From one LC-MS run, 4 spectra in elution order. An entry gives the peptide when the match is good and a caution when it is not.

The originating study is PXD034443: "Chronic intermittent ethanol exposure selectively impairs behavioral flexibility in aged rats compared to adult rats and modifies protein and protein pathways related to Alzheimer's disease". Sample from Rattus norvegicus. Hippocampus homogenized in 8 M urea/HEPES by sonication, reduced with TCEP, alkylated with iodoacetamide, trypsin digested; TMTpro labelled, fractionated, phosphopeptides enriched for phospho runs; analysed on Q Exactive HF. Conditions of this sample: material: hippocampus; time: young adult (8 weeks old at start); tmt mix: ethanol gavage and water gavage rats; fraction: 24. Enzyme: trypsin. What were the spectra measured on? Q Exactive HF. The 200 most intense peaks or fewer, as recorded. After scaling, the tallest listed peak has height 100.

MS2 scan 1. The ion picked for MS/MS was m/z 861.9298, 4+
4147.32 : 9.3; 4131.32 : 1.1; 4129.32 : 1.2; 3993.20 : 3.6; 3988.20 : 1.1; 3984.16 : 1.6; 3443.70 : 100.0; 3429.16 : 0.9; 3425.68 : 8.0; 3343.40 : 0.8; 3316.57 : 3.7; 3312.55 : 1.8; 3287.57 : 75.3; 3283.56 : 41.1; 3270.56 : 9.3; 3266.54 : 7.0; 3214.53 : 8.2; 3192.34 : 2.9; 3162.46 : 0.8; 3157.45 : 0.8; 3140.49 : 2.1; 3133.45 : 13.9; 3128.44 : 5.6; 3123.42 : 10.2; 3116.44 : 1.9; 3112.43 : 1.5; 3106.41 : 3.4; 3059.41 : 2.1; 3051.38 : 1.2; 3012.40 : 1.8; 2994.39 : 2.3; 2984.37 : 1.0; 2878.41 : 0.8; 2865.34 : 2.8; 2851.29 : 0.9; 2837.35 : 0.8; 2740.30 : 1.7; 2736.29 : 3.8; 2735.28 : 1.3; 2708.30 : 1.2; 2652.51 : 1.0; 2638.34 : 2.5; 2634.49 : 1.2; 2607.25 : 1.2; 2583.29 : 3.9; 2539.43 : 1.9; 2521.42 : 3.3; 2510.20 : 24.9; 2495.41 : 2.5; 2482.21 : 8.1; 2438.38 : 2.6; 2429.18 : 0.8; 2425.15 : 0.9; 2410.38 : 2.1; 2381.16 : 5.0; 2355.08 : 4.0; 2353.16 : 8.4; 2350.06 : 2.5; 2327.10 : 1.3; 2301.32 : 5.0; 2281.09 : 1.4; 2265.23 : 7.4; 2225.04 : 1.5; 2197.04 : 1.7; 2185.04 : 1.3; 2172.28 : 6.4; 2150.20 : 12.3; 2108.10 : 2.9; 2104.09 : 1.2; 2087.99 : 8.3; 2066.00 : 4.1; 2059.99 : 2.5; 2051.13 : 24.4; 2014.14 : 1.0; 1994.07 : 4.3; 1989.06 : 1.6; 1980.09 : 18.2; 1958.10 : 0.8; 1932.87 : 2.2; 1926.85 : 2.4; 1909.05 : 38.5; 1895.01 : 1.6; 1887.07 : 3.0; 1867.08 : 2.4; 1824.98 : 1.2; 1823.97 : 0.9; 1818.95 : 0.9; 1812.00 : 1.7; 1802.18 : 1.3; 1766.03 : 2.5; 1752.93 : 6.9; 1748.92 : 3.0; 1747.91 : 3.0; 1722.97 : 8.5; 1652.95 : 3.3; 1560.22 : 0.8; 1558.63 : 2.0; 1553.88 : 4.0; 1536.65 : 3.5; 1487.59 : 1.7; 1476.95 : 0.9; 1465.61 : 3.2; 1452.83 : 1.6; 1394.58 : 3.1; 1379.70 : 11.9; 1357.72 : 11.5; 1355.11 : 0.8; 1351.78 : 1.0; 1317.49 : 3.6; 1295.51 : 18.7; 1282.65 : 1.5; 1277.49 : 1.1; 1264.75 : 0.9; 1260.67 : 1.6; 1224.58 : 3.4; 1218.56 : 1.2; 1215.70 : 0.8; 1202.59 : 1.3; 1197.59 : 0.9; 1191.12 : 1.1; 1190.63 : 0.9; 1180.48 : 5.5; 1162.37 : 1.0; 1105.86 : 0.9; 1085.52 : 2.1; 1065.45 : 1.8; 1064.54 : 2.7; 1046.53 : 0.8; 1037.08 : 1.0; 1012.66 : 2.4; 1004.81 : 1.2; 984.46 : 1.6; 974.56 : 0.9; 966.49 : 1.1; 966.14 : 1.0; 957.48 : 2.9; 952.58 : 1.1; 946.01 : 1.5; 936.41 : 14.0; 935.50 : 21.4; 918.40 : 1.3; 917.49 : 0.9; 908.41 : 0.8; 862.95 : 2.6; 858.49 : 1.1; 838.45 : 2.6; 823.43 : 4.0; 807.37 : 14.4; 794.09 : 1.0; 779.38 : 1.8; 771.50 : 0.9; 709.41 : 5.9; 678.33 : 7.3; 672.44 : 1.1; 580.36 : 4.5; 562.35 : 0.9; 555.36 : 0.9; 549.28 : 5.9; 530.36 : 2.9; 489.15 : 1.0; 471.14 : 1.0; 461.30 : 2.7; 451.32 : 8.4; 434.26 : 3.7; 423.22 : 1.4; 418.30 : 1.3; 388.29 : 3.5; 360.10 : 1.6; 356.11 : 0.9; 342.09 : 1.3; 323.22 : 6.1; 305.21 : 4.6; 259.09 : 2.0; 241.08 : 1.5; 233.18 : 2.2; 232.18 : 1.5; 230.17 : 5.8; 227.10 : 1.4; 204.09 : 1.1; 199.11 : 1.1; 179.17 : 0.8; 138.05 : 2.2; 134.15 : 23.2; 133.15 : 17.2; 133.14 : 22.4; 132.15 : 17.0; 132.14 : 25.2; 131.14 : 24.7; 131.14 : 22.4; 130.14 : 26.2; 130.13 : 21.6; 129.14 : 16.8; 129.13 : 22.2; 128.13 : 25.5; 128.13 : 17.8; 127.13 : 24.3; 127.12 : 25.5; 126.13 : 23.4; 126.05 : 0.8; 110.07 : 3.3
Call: no reliable match

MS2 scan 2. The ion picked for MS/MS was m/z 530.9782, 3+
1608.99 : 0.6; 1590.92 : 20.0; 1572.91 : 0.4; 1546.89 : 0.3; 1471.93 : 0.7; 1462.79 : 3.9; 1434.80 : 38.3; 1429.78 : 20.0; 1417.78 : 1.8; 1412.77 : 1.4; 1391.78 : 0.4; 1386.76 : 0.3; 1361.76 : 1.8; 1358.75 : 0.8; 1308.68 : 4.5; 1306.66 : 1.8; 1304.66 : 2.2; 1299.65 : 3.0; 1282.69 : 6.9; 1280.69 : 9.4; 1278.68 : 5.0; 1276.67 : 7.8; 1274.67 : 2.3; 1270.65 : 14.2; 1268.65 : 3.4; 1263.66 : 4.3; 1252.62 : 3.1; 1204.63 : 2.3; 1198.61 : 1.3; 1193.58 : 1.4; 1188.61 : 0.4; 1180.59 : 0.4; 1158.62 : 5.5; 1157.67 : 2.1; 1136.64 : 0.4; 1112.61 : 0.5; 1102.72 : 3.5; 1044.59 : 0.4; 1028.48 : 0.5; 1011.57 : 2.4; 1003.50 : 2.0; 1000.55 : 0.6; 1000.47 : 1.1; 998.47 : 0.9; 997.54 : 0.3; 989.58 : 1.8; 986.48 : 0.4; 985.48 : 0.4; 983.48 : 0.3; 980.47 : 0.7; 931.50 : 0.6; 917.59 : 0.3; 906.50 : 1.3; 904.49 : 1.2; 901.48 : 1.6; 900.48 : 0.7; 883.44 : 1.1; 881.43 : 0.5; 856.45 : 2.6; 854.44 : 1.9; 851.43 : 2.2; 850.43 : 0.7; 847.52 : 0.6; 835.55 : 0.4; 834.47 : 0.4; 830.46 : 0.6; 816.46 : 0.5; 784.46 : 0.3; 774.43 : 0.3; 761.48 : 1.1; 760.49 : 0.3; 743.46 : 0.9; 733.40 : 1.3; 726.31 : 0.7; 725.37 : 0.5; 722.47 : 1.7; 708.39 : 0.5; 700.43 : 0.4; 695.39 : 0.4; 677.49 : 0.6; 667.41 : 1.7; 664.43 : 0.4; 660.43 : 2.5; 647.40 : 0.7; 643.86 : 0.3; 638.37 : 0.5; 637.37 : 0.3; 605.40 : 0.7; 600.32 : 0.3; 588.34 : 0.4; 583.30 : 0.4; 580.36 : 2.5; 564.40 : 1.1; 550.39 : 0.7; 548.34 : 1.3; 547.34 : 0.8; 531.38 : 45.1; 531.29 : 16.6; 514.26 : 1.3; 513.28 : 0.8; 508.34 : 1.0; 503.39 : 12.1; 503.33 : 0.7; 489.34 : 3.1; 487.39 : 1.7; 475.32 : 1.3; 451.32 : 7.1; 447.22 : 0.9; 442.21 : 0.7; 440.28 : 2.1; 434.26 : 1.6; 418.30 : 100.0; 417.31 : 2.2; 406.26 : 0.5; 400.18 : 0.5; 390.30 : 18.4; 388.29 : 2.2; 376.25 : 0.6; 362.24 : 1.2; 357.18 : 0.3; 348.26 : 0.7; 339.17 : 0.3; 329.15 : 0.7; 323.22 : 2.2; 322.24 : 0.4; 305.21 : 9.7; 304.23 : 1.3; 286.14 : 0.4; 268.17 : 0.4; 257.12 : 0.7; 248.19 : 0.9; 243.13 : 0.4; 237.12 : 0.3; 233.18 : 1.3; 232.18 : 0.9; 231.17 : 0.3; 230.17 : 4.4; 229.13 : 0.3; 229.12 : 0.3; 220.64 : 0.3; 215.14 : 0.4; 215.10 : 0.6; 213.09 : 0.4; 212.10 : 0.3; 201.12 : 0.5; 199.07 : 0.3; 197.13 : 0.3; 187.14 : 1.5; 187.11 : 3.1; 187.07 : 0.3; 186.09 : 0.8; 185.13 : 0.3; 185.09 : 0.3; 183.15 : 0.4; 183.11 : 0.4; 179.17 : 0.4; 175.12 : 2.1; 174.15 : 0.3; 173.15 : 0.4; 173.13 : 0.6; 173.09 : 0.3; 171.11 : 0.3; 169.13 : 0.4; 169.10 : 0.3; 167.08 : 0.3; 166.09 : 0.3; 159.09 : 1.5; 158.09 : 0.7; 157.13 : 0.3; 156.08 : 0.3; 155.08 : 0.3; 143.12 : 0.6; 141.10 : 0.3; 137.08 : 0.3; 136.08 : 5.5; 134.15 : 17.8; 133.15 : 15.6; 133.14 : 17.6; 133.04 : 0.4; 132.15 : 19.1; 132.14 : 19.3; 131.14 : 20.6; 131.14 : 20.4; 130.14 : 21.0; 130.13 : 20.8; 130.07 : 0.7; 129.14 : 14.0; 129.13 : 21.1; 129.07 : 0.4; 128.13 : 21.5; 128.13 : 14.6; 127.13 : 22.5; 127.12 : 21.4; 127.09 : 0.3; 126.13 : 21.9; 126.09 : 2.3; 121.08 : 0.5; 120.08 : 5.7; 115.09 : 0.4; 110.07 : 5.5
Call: [TMTpro]-ELLTLDEK[TMTpro] with a sodium ion in place of a proton (+21.982 Da); the site is not settled
Reliability: toss-up, 40%
Other candidates: something unlisted (toss-up, 60%)
Fragment ions: {"126.13": "tag reporter", "127.12": "tag reporter", "127.13": "tag reporter", "128.13": "tag reporter", "128.13": "tag reporter", "129.13": "tag reporter", "129.14": "tag reporter", "130.13": "tag reporter", "130.14": "tag reporter", "131.14": "tag reporter", "131.14": "tag reporter", "132.14": "tag reporter", "132.15": "tag reporter", "133.14": "tag reporter", "133.15": "tag reporter", "134.15": "tag reporter", "305.21": "whole tag", "406.26": "a1+", "434.26": "b1+", "451.32": "y1+", "547.34": "b2+", "580.36": "y2+", "660.43": "b3+", "743.46": "b4-H2O+", "761.48": "b4+", "830.46": "y4+", "931.50": "y5+", "1011.57": "b6+", "1044.59": "y6+", "1157.67": "y7+", "1590.92": "prec+"}

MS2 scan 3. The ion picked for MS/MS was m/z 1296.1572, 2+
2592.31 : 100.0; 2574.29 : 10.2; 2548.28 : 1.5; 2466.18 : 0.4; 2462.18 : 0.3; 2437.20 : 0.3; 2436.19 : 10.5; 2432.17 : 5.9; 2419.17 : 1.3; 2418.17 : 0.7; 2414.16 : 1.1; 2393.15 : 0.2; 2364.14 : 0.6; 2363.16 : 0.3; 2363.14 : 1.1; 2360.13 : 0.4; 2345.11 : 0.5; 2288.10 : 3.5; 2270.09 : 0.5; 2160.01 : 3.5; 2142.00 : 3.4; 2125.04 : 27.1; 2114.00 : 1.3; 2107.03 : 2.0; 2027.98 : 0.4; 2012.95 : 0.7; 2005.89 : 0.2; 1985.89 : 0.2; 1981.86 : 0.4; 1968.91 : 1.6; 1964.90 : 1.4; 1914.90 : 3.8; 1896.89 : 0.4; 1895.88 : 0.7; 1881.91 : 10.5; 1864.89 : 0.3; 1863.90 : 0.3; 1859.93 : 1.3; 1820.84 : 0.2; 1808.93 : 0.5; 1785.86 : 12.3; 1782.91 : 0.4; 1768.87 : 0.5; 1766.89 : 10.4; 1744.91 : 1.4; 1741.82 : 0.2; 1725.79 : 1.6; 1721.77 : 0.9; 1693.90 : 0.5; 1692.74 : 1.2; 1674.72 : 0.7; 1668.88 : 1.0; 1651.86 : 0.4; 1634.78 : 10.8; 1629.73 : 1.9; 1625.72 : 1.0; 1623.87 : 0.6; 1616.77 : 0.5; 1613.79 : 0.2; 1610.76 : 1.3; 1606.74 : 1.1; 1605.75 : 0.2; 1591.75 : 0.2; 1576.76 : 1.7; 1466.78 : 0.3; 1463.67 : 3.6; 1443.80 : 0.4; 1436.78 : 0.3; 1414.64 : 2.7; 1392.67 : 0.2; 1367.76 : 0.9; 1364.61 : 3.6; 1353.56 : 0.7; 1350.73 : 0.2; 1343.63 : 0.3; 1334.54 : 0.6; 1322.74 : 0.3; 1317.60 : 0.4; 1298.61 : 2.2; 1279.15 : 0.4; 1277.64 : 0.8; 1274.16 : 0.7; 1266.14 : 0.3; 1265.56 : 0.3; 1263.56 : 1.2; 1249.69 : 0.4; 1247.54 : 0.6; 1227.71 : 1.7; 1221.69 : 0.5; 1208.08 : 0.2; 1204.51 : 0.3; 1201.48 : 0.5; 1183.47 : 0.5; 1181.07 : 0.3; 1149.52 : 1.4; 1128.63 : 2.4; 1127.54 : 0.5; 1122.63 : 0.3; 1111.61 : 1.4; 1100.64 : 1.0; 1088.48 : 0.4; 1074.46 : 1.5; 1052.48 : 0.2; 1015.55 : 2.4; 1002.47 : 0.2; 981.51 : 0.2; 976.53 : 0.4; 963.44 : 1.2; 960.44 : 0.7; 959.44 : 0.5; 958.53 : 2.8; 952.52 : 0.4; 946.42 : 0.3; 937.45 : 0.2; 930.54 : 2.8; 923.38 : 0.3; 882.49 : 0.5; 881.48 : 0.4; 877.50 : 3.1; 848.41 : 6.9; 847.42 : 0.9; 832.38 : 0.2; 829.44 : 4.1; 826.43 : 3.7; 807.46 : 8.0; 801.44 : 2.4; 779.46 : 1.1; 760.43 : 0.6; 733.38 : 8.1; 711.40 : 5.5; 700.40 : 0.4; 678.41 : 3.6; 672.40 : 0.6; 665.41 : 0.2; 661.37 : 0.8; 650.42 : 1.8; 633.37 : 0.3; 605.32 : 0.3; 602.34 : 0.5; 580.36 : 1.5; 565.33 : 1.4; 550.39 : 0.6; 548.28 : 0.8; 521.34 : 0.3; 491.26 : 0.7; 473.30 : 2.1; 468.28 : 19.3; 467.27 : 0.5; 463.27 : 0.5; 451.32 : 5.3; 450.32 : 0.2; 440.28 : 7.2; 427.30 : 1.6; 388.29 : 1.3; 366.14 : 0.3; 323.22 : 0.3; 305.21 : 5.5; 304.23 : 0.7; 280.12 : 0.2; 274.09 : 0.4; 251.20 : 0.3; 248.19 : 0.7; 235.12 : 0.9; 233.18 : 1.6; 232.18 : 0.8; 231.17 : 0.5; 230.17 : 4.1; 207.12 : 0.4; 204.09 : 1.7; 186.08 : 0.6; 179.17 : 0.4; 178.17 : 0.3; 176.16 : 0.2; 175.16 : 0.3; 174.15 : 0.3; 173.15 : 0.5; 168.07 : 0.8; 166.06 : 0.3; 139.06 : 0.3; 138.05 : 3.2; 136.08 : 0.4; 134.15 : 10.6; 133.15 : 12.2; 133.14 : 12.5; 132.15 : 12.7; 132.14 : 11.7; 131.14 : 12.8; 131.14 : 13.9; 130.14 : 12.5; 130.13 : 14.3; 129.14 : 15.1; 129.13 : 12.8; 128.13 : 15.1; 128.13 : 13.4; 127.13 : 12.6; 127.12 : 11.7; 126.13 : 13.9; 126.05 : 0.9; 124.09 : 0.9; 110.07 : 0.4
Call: [TMTpro]-YPIEHGIITNWDDMEK[TMTpro] and a sodium ion in place of a proton (+21.982 Da), position not fixed by the fragments
Reliability: very likely, 90%
Fragment ions: {"110.07": "immonium H", "126.13": "tag reporter", "127.12": "tag reporter", "127.13": "tag reporter", "128.13": "tag reporter", "128.13": "tag reporter", "129.13": "tag reporter", "129.14": "tag reporter", "130.13": "tag reporter", "130.14": "tag reporter", "131.14": "tag reporter", "131.14": "tag reporter", "132.14": "tag reporter", "132.15": "tag reporter", "133.14": "tag reporter", "133.15": "tag reporter", "134.15": "tag reporter", "136.08": "immonium Y", "305.21": "whole tag", "440.28": "a1+", "451.32": "y1+", "468.28": "b1+", "565.33": "b2+", "602.34": "y2+", "650.42": "a3+", "678.41": "b3+", "733.38": "y3+", "779.46": "a4+", "807.46": "b4+", "848.41": "y4+", "946.42": "y5-NH3+", "963.44": "y5+", "1149.52": "y6+", "1227.71": "b8+", "1263.56": "y7+", "1364.61": "y8+", "1895.88": "y13-H2O+", "1896.89": "y13-H2O+ M+1"}

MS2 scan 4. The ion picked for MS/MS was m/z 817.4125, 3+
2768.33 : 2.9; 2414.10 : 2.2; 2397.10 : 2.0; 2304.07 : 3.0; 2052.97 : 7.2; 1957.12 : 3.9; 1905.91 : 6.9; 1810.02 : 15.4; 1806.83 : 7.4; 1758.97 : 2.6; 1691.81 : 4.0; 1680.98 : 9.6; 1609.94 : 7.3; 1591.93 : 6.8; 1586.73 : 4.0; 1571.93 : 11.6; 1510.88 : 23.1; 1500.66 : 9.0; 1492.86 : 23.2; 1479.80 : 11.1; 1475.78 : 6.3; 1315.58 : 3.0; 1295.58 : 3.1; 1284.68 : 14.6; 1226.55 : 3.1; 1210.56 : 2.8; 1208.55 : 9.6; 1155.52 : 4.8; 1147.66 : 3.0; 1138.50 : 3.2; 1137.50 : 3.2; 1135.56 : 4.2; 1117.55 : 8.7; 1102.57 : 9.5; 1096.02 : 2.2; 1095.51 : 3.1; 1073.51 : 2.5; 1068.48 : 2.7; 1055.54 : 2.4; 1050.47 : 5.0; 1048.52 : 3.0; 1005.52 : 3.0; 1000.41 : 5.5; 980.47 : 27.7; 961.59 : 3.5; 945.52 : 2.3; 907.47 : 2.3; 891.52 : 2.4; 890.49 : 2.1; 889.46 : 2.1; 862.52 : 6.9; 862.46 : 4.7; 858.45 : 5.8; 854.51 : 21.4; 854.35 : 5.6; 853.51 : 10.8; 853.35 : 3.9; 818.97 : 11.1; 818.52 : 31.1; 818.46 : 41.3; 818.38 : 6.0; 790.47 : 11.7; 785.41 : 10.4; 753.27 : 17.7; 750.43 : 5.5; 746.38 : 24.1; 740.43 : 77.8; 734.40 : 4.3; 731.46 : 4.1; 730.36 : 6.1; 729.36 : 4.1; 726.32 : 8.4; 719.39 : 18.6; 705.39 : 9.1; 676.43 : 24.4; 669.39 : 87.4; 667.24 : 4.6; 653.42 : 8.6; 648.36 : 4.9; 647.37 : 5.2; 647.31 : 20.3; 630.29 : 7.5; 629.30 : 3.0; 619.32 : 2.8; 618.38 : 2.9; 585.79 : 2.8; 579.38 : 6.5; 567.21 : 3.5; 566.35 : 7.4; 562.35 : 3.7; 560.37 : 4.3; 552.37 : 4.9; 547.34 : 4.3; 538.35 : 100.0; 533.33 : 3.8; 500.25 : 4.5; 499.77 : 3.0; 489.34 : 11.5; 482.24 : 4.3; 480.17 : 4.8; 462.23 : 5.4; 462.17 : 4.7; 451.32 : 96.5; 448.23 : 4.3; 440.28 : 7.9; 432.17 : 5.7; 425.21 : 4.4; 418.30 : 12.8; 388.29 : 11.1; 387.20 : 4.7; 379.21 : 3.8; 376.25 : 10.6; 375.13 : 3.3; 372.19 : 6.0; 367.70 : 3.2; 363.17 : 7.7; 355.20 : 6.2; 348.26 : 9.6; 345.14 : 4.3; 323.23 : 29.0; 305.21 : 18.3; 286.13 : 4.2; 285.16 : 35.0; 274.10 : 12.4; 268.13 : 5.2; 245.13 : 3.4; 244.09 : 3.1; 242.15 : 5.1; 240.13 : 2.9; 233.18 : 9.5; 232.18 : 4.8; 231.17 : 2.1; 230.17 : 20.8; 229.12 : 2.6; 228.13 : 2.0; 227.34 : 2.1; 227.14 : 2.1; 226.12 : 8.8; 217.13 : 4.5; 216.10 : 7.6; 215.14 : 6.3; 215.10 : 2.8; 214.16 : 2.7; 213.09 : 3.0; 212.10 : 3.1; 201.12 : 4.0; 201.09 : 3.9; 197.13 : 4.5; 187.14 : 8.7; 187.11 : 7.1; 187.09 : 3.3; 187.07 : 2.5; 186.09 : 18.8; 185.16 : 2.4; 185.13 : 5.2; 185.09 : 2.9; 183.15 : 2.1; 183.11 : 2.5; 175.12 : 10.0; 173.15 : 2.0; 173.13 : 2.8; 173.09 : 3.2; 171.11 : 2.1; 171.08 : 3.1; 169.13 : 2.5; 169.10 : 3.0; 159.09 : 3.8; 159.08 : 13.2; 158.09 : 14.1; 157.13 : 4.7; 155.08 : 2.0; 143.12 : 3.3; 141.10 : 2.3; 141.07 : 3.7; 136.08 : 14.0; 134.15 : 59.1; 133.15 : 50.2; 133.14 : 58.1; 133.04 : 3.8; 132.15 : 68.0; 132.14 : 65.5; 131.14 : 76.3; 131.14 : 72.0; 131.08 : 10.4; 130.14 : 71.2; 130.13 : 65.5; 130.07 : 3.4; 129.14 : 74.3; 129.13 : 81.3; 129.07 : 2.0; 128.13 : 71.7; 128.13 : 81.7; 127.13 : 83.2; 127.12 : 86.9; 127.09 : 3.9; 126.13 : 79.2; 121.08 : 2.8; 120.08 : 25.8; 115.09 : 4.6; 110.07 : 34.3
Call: NAVSQFVSSM[Oxidation]SASADVLAMSK[TMTpro]
Reliability: near certain, 99%
Monoisotopic mass: 2449.2154 Da
Backbone bonds with an ion: 11 of 20
Source protein: Cytochrome b-c1 complex subunit Rieske, mitochondrial (Uqcrfs1, P20788)
Fragment ions: {"120.08": "immonium F", "121.08": "immonium F M+1", "126.13": "tag reporter", "127.12": "tag reporter", "127.13": "tag reporter", "128.13": "tag reporter", "128.13": "tag reporter", "129.13": "tag reporter", "129.14": "tag reporter", "130.13": "tag reporter", "130.14": "tag reporter", "131.08": "internal-SA-CO", "131.14": "tag reporter", "131.14": "tag reporter", "132.14": "tag reporter", "132.15": "tag reporter", "133.14": "tag reporter", "133.15": "tag reporter", "134.15": "tag reporter", "141.07": "internal-SA-H2O", "143.12": "internal-AV-CO", "157.13": "internal-LA-CO", "158.09": "a2+", "159.08": "internal-SA", "169.10": "internal-VS-H2O", "171.11": "internal-AV", "185.13": "internal-LA", "186.09": "b2+", "187.07": "internal-AD", "187.09": "b2+ M+1", "187.11": "internal-VS", "215.10": "internal-DV", "216.10": "internal-SQ", "268.13": "b3-NH3+", "274.10": "internal-SAD", "285.16": "b3+", "305.21": "whole tag", "345.14": "internal-ASAD", "363.17": "internal-SQF", "372.19": "b4+", "451.32": "y1+", "462.23": "internal-VSQF", "482.24": "b5-H2O+", "500.25": "b5+", "538.35": "y2+", "619.32": "a6+", "629.30": "b6-H2O+", "630.29": "b6-NH3+", "647.31": "b6+", "669.39": "y3+", "729.36": "b7-NH3+", "740.43": "y4+", "746.38": "b7+", "853.51": "y5+"}